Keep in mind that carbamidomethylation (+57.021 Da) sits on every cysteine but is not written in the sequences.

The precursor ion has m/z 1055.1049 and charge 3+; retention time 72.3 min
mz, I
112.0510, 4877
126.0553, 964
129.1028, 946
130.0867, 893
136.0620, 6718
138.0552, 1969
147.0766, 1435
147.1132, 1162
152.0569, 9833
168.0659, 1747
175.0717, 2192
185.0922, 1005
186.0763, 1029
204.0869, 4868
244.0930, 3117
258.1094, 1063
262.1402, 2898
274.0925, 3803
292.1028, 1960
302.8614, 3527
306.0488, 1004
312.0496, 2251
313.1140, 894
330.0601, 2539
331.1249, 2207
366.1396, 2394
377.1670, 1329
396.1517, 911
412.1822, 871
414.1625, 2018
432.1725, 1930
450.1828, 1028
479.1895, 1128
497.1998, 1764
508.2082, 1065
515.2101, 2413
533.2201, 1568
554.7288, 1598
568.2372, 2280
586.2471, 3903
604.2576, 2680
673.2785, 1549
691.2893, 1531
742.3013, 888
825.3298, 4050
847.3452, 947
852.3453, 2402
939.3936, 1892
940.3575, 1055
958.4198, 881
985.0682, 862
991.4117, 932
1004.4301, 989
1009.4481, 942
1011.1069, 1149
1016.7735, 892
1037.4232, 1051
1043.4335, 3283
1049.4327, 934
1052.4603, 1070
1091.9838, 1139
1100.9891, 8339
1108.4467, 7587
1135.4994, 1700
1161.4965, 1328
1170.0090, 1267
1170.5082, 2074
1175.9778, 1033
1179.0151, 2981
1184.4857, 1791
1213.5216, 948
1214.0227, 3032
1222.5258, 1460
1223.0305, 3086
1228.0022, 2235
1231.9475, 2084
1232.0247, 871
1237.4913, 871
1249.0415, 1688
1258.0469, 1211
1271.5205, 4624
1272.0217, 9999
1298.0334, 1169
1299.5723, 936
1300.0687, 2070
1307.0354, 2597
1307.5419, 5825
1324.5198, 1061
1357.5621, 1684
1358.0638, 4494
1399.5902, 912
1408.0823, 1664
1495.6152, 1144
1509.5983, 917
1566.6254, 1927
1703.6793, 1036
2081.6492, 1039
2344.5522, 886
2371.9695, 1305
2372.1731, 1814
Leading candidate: SSSSTTASSS(ph)PSTVIHGANSEPADSTEMDDK
Posterior probability: 98%
Modified residues: phosphorylation on S10
Elemental formula: C121H196N35O60PS
Theoretical neutral mass: 3162.2820 Da
Precursor error: +3.4 ppm
Explained intensity: 52%
Bonds covered: 22 of 30
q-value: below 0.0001
From protein: MAP kinase-activating death domain protein (MADD, Q8WXG6)
Location: 700-730
Organism: Homo sapiens
Ions assigned:
129.1028  y1-H2O
130.0867  y1-NH3
147.0766  a2
147.1132  y1
175.0717  b2
185.0922  int. PS
244.0930  b3-H2O
262.1402  y2
331.1249  b4-H2O
377.1670  y3
432.1725  b5-H2O
450.1828  b5
497.1998  y9-H2O^2
508.2082  y4
533.2201  b6-H2O
554.7288  y10^2
604.2576  b7-H2O
691.2893  b8-H2O
825.3298  y7
852.3453  y16^2
940.3575  y8
958.4198  y18^2
1049.4327  precursor-NH3^3
1052.4603  y20^2
1091.9838  y21-H2O^2
1100.9891  y21^2
1108.4467  y10
1135.4994  y22-H3PO4^2
1175.9778  y22-NH3^2
1179.0151  y23-H3PO4^2
1184.4857  y22^2
1222.5258  y24-H3PO4^2
1223.0305  y24-H3PO4^2 isotope
1228.0022  y23^2
1237.4913  y11
1258.0469  y25-H3PO4^2
1271.5205  y24^2
1272.0217  y24^2 isotope
1298.0334  y25-H2O^2
1307.0354  y25^2
1307.5419  y25^2 isotope
1324.5198  y12
1357.5621  y26^2
1358.0638  y26^2 isotope
1408.0823  y27^2
1509.5983  y14
1566.6254  y15
1703.6793  y16

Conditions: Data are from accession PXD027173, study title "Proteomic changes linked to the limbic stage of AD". Sample origin: Homo sapiens. Sample conditions: material: brain tissue, entorhinal cortex; clinical group: Alzheimer's disease (Braak stage III-IV); extract: Fe(III)-IMAC phosphopeptide enrichment. Digestion: trypsin. Mass spectrometer: Q Exactive HF. Fragmentation method: HCD.